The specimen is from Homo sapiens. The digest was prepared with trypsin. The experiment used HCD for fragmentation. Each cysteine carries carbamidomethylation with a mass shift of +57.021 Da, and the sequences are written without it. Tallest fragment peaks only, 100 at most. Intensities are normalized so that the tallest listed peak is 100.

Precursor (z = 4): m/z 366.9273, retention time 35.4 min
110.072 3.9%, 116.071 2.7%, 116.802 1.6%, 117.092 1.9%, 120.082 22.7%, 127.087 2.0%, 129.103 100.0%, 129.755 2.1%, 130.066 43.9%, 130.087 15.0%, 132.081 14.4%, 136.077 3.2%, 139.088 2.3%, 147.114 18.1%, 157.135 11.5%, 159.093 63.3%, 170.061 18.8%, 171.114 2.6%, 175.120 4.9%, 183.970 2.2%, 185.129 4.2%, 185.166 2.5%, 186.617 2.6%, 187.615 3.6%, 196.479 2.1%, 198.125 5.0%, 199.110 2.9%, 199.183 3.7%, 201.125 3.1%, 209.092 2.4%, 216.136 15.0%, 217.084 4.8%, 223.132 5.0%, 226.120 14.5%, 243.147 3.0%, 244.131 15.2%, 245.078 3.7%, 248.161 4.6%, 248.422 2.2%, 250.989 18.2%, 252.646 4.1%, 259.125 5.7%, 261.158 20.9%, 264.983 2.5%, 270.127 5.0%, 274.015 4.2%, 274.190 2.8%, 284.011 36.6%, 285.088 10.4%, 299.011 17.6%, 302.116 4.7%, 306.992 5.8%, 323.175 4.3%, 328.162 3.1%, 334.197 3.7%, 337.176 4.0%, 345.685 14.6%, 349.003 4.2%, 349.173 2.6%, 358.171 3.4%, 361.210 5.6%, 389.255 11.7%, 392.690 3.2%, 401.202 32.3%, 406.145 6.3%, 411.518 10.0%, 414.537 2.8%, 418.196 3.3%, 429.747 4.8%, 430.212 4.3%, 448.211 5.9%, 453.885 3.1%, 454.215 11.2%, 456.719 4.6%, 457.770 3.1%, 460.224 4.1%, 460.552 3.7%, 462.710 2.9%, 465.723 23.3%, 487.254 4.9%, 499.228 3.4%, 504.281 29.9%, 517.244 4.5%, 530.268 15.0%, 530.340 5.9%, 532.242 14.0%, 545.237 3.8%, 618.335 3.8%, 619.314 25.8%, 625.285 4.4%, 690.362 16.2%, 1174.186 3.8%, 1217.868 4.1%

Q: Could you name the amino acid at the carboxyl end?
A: That is lysine (K).

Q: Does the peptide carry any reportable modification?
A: No, none to report.

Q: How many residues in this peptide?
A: It contains 11 residues.

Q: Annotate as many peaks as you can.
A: {"y1": 147.114, "y2": 261.158, "y3": 389.255, "y4": 504.281, "y4²⁺": 252.646, "y5": 690.362, "y5²⁺": 345.685, "y8²⁺": 532.242, "y9²⁺": 625.285, "b2": 216.136, "b4": 517.244, "b4²⁺": 259.125, "y1-H2O": 129.103, "y1-NH3": 130.087, "y2-H2O": 243.147, "y2-NH3": 244.131, "y3-NH3²⁺": 186.617, "y4-NH3": 487.254, "y5-NH3²⁺": 337.176, "y6-H2O²⁺": 401.202, "y7-H2O²⁺": 465.723, "b2-H2O": 198.125, "b2-NH3": 199.110, "b4-H2O": 499.228, "int(KWD)": 430.212, "immonium W": 159.093}

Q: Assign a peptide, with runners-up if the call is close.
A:
- SKWDEEWDKNK - 99%

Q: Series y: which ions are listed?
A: y1, y2, y3, y4, y5, y8 and y9.

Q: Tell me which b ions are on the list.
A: b2 and b4.